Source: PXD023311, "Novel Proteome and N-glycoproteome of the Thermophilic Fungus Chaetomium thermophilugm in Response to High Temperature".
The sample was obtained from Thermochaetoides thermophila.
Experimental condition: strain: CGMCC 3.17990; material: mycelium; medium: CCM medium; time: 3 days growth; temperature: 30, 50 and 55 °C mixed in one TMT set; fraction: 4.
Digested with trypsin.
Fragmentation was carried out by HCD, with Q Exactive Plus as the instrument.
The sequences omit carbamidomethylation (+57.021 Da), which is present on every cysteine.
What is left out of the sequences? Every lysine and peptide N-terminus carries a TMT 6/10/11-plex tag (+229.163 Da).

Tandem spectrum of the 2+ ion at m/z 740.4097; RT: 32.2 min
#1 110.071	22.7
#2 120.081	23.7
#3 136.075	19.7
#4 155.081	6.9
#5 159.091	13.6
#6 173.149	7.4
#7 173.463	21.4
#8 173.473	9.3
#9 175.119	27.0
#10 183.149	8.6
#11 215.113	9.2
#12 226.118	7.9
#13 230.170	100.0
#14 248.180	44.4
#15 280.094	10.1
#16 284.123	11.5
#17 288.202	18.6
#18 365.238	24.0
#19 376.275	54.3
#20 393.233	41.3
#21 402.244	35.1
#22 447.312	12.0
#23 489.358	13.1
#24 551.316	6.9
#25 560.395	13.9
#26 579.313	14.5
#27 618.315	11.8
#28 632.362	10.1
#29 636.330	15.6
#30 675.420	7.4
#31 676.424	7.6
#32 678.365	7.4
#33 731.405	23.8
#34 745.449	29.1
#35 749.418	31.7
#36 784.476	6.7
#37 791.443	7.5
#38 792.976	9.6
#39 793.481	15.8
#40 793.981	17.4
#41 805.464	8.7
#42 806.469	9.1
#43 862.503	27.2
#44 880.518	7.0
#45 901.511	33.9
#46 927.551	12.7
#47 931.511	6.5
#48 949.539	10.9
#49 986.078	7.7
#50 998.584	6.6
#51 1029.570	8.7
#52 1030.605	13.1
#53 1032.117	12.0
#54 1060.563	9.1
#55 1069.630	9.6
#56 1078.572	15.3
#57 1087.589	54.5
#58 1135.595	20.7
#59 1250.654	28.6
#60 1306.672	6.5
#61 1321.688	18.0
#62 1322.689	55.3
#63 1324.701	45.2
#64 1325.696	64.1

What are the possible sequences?
YWGLISEGLGR
Reliability: near certain, 99%

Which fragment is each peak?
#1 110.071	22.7 none
#2 120.081	23.7 none
#3 136.075	19.7 imm(Y)
#4 155.081	6.9 none
#5 159.091	13.6 imm(W)
#6 173.149	7.4 none
#7 173.463	21.4 none
#8 173.473	9.3 none
#9 175.119	27.0 y1
#10 183.149	8.6 none
#11 215.113	9.2 y2-NH3
#12 226.118	7.9 none
#13 230.170	100.0 intact tag
#14 248.180	44.4 none
#15 280.094	10.1 none
#16 284.123	11.5 none
#17 288.202	18.6 none
#18 365.238	24.0 a1
#19 376.275	54.3 none
#20 393.233	41.3 b1
#21 402.244	35.1 y4
#22 447.312	12.0 none
#23 489.358	13.1 none
#24 551.316	6.9 a2
#25 560.395	13.9 none
#26 579.313	14.5 b2
#27 618.315	11.8 y6
#28 632.362	10.1 none
#29 636.330	15.6 b3
#30 675.420	7.4 none
#31 676.424	7.6 none
#32 678.365	7.4 none
#33 731.405	23.8 y7
#34 745.449	29.1 none
#35 749.418	31.7 b4
#36 784.476	6.7 none
#37 791.443	7.5 none
#38 792.976	9.6 none
#39 793.481	15.8 none
#40 793.981	17.4 none
#41 805.464	8.7 none
#42 806.469	9.1 none
#43 862.503	27.2 b5
#44 880.518	7.0 none
#45 901.511	33.9 y9
#46 927.551	12.7 none
#47 931.511	6.5 b6-H2O
#48 949.539	10.9 b6
#49 986.078	7.7 none
#50 998.584	6.6 none
#51 1029.570	8.7 none
#52 1030.605	13.1 none
#53 1032.117	12.0 none
#54 1060.563	9.1 b7-H2O
#55 1069.630	9.6 none
#56 1078.572	15.3 b7
#57 1087.589	54.5 y10
#58 1135.595	20.7 b8
#59 1250.654	28.6 none
#60 1306.672	6.5 none
#61 1321.688	18.0 none
#62 1322.689	55.3 none
#63 1324.701	45.2 none
#64 1325.696	64.1 none

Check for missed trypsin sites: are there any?
None.

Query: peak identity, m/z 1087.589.
At m/z 1087.589 the ion is y10, which denotes the last 10 residues (WGLISEGLGR), charge 1+.